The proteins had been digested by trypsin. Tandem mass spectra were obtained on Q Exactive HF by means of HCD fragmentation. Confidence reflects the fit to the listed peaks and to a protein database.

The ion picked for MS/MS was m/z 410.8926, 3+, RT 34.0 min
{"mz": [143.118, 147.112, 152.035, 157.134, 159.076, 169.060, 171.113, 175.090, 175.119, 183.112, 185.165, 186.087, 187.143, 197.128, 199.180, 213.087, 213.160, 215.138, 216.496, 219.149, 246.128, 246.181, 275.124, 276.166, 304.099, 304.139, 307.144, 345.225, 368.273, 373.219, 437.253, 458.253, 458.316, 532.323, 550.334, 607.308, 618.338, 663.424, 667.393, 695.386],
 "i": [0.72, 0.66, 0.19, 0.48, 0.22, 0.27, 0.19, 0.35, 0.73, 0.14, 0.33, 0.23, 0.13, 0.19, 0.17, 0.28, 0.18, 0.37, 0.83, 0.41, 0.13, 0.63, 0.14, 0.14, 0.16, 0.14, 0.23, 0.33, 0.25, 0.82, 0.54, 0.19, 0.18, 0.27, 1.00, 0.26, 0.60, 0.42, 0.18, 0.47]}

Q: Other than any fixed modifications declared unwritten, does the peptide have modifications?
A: No reportable modification.

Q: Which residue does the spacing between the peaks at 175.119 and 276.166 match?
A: For a gap of 101.047, the match is threonine (T), with residue mass 101.048.

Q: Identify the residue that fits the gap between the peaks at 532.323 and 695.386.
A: The separation is 163.063, consistent with tyrosine (Y) at residue mass 163.063.

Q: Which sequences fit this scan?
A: {"YRIVYYPTR": "high, 98%"}

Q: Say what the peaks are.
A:
175.119: y1+
276.166: y2+
373.219: y3+
532.323: b4+
667.393: a5+
695.386: b5+

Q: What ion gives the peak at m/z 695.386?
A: m/z 695.386 is identified as b5+, representing the first 5 residues (YRIVY), charge 1+.

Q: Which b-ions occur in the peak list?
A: b4 and b5.

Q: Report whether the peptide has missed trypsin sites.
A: After R2; 1 in total.